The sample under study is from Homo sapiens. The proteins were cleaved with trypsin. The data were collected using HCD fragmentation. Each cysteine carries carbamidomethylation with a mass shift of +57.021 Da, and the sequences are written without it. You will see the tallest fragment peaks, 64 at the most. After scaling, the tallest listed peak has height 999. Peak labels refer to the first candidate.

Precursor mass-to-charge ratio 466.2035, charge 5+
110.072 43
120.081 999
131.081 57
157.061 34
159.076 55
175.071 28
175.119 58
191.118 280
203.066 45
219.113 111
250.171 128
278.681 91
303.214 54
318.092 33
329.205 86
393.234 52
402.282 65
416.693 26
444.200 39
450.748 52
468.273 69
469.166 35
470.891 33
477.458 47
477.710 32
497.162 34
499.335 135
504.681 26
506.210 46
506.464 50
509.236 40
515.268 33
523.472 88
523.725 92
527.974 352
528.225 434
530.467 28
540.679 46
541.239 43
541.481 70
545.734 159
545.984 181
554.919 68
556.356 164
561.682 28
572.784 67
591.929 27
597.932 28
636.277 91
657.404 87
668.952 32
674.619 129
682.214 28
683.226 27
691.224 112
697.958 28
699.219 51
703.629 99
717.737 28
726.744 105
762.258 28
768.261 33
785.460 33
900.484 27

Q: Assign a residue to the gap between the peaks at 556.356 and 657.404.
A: The difference is 101.048, which corresponds to threonine (T), residue mass 101.048.

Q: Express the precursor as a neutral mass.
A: Take the m/z, subtract 1.00728, multiply what remains by 5, and you get 2325.981 Da.

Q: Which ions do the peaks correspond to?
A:
175.119	y1
303.214	y2
402.282	y3
499.335	y4
250.171	y4^2+
556.356	y5
278.681	y5^2+
657.404	y6
329.205	y6^2+
785.460	y8
393.234	y8^2+
900.484	y9
450.748	y9^2+
515.268	y10^2+
572.784	y11^2+
470.891	y13^3+
509.236	y14^3+
554.919	y15^3+
597.932	y16^3+
636.277	y17^3+
674.619	y18^3+
703.629	y19^3+
219.113	b2
191.118	a2
131.081	AS-CO internal
159.076	AS internal
175.071	SD-CO internal
203.066	SD internal
318.092	SDD internal
497.162	DDEH internal
110.072	immonium H
120.081	immonium F

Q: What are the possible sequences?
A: FASDDEHDEHDEN[+0.9840]GATGPVKR
Chance of being right: 99%

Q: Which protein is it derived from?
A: Lupus La protein (SSB, P05455), residues 364 to 384.

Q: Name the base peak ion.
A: m/z 120.081, ion immonium F, the immonium ion of phenylalanine.